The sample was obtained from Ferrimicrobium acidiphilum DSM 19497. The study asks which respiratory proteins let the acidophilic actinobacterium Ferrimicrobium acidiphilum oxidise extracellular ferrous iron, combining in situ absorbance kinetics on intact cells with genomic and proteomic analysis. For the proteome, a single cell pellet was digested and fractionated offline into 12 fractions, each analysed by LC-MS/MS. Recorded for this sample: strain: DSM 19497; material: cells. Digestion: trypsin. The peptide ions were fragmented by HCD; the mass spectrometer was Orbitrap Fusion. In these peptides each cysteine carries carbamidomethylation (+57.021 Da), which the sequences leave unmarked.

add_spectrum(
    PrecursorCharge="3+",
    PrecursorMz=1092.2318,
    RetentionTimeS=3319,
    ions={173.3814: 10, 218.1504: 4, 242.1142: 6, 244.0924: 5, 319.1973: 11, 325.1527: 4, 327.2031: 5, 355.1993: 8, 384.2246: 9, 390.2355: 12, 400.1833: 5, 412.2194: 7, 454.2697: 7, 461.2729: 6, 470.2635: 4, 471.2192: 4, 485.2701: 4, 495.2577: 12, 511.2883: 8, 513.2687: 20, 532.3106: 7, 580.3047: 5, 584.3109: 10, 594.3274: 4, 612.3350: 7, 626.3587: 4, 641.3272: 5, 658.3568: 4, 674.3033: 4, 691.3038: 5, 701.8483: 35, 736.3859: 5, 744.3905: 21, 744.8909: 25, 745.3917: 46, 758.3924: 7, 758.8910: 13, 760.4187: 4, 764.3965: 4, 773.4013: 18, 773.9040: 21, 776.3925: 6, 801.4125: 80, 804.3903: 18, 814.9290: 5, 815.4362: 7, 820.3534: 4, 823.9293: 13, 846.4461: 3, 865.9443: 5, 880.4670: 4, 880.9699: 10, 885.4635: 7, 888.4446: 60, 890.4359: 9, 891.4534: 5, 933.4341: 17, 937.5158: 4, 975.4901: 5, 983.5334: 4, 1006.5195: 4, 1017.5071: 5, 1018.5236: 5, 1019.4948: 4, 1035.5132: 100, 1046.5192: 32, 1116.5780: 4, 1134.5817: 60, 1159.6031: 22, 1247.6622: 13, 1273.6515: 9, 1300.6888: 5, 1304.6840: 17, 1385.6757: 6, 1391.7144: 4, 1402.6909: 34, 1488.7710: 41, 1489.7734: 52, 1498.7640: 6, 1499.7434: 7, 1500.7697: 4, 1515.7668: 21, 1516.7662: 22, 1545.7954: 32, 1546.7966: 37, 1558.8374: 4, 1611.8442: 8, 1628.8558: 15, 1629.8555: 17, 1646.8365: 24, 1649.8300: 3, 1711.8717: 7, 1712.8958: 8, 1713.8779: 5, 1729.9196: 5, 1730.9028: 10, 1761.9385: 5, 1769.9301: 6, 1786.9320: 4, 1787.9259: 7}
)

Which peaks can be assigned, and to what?
218.1504: y2; 319.1973: y3; 390.2355: y4; 461.2729: y5; 532.3106: y6; 744.3905: y8; 801.4125: y9; 888.4446: y10; 1035.5132: y11; 1134.5817: y12; 1247.6622: y13; 1304.6840: y14; 1391.7144: y15; 1488.7710: y16; 744.8909: y16++; 1545.7954: y17; 773.4013: y17++; 1646.8365: y18; 823.9293: y18++; 880.4670: y19++; 384.2246: b4; 513.2687: b5; 584.3109: b6; 641.3272: b7; 804.3903: b8; 933.4341: b9; 1046.5192: b10; 1159.6031: b11; 1273.6515: b12; 1402.6909: b13; 1515.7668: b14; 1628.8558: b15; 1729.9196: b16; 1786.9320: b17; 1017.5071: y11-H2O; 1116.5780: y12-H2O; 764.3965: y17-H2O++; 495.2577: b5-H2O; 1611.8442: b15-NH3; 485.2701: a5; 776.3925: a8; 1018.5236: a10; 242.1142: internal GPS; 244.0924: internal NE; 355.1993: internal PSGL; 400.1833: internal AAQE; 454.2697: internal PSGLV; 470.2635: internal ELLN; 773.9040: y17++ isotope; 1489.7734: y16 isotope; 1516.7662: b14 isotope; 1546.7966: y17 isotope; 1629.8555: b15 isotope; 1787.9259: b17 isotope

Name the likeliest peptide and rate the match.
IAAQEAGYELLNELLTGPSGLVFSGPDAAATAK (secure, 99%)

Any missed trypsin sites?
No site was missed.